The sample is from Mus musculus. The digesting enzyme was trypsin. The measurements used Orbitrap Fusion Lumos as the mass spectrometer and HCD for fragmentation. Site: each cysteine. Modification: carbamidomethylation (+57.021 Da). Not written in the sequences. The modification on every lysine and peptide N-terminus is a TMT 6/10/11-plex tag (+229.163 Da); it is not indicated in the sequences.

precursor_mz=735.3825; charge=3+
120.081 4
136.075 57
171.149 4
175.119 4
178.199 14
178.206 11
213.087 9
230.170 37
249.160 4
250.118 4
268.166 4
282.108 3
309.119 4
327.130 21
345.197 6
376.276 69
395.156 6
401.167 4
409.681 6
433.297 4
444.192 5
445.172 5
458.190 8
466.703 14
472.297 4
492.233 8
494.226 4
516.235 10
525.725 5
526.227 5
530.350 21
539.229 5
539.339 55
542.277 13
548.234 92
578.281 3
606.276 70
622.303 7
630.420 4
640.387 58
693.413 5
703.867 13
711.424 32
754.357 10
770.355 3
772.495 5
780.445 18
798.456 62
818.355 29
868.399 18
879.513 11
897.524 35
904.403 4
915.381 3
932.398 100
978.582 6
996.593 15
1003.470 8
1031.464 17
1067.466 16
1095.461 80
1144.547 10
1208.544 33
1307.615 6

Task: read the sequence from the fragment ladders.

Precursor neutral mass is 2203.126 Da (m/z 735.3825, charge state 3+).

The y-ion series, read from the C-terminus, with a start of 19.018 (water plus a proton):
y1 376.276: +357.258 = K(+229.16)
y2 539.339: +163.063 = Y
y3 640.387: +101.048 = T
y4 711.424: +71.037 = A
y5 798.456: +87.032 = S
y6 897.524: +99.068 = V
y7 996.593: +99.069 = V
Spacing between the final y ion and MH+: 1207.54 = a gap of unknown composition

b ions read from the N-terminal end; the starting point is a proton (1.007):
b1 345.197: +344.190 = D with the terminal +229.16
b2 492.233: +147.036 = M(+15.99)
b3 606.276: +114.043 = N
b5 818.355: +212.079 = a gap that could be D + P
b6 932.398: +114.043 = N
b7 1095.461: +163.063 = Y
b8 1208.544: +113.083 = L/I
b9 1307.615: +99.071 = V

Reading, N- to C-terminus: DM[Oxidation]N{212.079}NYLVVSATYK (unresolved stretches are given as masses). I and L are not distinguished.

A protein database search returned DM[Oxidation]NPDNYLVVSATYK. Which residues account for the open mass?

212.079 = PD (calculated 212.080)
Whole peptide: calculated 2203.124 Da, measured 2203.126.

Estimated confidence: 0.99
Peak labels: Y immonium (136.075), internal PD (213.087), cleaved tag (230.170), internal NPD (327.130), b1 (345.197), y1 (376.276), b2 (492.233), y2 (539.339), b3-CH4SO (542.277), a3 (578.281), b3 (606.276), y3 (640.387), y4-H2O (693.413), y4 (711.424), b5-CH4SO (754.357), y5-H2O (780.445), y5 (798.456), b5 (818.355), b6-CH4SO (868.399), y6-H2O (879.513), y6 (897.524), a6 (904.403), b6 (932.398), y7-H2O (978.582), y7 (996.593), b7-CH4SO (1031.464), a7 (1067.466), b7 (1095.461), b8-CH4SO (1144.547), b8 (1208.544), b9 (1307.615)